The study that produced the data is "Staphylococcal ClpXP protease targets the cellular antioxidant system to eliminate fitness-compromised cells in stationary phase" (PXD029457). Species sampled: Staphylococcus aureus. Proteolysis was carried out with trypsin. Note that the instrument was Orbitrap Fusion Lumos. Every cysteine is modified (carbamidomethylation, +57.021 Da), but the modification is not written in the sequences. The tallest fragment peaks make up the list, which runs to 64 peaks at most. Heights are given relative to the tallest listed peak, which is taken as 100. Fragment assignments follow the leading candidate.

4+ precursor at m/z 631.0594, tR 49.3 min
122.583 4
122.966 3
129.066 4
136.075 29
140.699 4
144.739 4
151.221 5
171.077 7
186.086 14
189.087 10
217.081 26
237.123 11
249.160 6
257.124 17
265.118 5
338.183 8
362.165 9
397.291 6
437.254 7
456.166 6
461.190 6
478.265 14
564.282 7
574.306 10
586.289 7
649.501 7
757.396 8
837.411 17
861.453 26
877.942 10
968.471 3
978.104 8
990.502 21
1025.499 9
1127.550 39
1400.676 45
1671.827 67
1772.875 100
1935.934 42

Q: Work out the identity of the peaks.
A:
int. AG 129.066
imm. Y 136.075
int. GQ 186.086
a2 189.087
b2 217.081
int. YT-CO 237.123
int. AGQ 257.124
int. YT 265.118
y2 338.183
y3 437.254
b5-NH3 456.166
y9(2+) 564.282
y4 574.306
b6 586.289
y7 861.453
y15-H2O(2+) 877.942
y16(2+) 968.471
y8 990.502
y9 1127.550
y11 1400.676
y14 1671.827
y15 1772.875
y16 1935.934

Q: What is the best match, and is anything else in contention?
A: TDAGQIYTGTICLHETSVHVYR
Conf.: 0.99